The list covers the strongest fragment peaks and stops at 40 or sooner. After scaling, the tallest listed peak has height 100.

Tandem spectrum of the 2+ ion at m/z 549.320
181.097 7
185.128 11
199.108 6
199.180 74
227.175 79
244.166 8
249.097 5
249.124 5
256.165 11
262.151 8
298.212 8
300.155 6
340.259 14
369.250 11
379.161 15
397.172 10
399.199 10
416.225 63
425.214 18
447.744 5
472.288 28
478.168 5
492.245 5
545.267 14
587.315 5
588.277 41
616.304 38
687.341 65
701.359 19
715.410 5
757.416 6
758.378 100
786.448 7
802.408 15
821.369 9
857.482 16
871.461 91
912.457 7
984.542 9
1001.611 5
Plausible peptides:
  ILLAAAEPGSR - near certain
Chemical formula: C48H84N14O15
Bond coverage: 8 of 10
Neutral mass: 1096.625 Da
Order taken from the database: P8-G9, S10-R11
Ion assignments:
- y8, 758.38
- y9, 871.46
- b2, 227.18
- a2, 199.18
- y7, 687.34
- y4, 416.23
- y6, 616.30
- y5, 545.27
- b3, 340.26
- int(LA), 185.13
- int(LLAA), 369.25
- int(LAA), 256.17
- y4-17, 399.20
- y10, 984.54
- y2, 262.15
- int(LLA), 298.21

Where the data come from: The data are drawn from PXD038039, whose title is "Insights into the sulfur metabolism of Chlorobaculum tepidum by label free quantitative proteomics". This sample is of Chlorobaculum tepidum TLS origin. Conditions of this sample: material: whole cell lysate; time: 20 hours post incubation. The enzyme used for digestion was trypsin. For these spectra the fragmentation method was HCD.